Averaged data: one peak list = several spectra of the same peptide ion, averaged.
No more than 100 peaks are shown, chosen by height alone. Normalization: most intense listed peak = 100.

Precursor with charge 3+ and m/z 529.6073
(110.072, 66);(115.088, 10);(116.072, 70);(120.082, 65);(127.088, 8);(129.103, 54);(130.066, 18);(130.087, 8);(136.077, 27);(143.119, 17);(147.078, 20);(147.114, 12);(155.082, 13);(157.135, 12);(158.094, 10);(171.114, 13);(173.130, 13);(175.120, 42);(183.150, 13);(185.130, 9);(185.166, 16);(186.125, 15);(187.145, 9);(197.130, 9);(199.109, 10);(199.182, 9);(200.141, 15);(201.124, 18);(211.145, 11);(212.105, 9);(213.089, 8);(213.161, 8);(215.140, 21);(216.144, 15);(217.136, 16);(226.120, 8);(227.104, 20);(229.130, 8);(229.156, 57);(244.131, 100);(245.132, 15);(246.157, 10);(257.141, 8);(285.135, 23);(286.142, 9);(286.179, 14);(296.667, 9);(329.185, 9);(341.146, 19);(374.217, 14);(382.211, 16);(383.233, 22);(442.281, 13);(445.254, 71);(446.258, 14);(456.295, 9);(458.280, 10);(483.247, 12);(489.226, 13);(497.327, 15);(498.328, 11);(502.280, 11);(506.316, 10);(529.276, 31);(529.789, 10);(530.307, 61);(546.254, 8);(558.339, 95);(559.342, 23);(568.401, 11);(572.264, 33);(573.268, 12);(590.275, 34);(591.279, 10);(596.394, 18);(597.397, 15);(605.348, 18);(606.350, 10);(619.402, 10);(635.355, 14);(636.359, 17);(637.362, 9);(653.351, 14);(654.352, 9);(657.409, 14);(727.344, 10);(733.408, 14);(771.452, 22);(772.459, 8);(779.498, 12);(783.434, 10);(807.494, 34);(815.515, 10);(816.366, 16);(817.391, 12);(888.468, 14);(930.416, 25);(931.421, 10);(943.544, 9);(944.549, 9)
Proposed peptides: {"HFGFTPENVLAQAR": 0.99}
Elemental formula: C72H107N21O20; Monoisotopic mass: 1585.8001 Da; Share of listed intensity explained: 35%
Ions assigned: Imm-H at 110.07, Imm-F at 120.08, y1-NH3 at 158.09, y1 at 175.12, y2-NH3 at 229.13, y2 at 246.16, a2 at 257.14, b2 at 285.14, b2 isotope at 286.14, int(PEN) at 341.15, y3 at 374.22, y4 at 445.25, y4 isotope at 446.26, b4 at 489.23, y5 at 558.34, y5 isotope at 559.34, b5-H2O at 572.26, b5-H2O isotope at 573.27, b5 at 590.28, b5 isotope at 591.28, y6 at 657.41, y7 at 771.45, y7 isotope at 772.46, b7 at 816.37, b8 at 930.42, b8 isotope at 931.42

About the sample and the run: Material from Escherichia coli was analysed. The method of fragmentation was HCD.